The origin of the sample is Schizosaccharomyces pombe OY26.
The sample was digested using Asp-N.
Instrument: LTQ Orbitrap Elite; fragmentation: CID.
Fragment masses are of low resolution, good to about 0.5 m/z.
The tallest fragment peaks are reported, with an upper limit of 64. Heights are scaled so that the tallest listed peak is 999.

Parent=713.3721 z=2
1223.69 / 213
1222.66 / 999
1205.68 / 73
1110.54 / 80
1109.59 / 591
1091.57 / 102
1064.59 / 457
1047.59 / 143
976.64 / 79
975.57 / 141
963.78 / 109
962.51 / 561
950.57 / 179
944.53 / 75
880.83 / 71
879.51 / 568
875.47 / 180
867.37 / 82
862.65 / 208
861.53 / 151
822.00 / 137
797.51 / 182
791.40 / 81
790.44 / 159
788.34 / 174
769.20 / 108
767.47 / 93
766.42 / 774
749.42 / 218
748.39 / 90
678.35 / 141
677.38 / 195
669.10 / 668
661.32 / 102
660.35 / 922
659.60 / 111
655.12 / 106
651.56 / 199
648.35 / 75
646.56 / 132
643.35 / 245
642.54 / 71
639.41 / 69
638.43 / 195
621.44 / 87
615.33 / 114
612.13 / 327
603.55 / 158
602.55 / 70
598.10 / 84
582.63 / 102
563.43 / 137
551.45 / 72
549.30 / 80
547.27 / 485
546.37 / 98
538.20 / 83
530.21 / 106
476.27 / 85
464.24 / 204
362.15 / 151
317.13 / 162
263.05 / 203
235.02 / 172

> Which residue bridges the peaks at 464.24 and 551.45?
The observed gap, 87.21, agrees with the residue mass of serine (S), 87.03.

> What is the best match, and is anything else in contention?
DFVNALKSSFLNA [99%]

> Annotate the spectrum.
1222.66 b11 | 660.35 b6 | 766.42 y7 | 669.10 b12 2+ | 1109.59 b10 | 879.51 y8 | 962.51 b9 | 547.27 b5 | 1064.59 y10 | 612.13 b11 2+ | 643.35 b6-NH3 | 749.42 y7-NH3 | 1223.69 b11 13C | 464.24 y4 | 263.05 b2 | 638.43 y6 | 875.47 b8 | 950.57 y9 | 788.34 b7 | 317.13 y3 | 362.15 b3 | 861.53 y8-H2O | 1047.59 y10-NH3 | 530.21 b5-NH3 | 661.32 b6 13C | 1091.57 b10-H2O | 582.63 y11 2+ | 767.47 y7 13C | 748.39 y7-H2O | 476.27 b4 | 1110.54 b10 13C | 944.53 b9-H2O | 1205.68 b11-NH3 | 551.45 y5 | 642.54 b6-H2O | 639.41 y6 13C

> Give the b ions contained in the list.
b2, b3, b4, b5, b6, b7, b8, b9, b10, b11 and b12.

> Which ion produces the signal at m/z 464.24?
m/z 464.24, ion y4, the last 4 residues (FLNA), charge 1+.

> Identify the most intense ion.
m/z 1222.66, ion b11, the first 11 residues (DFVNALKSSFL), charge 1+.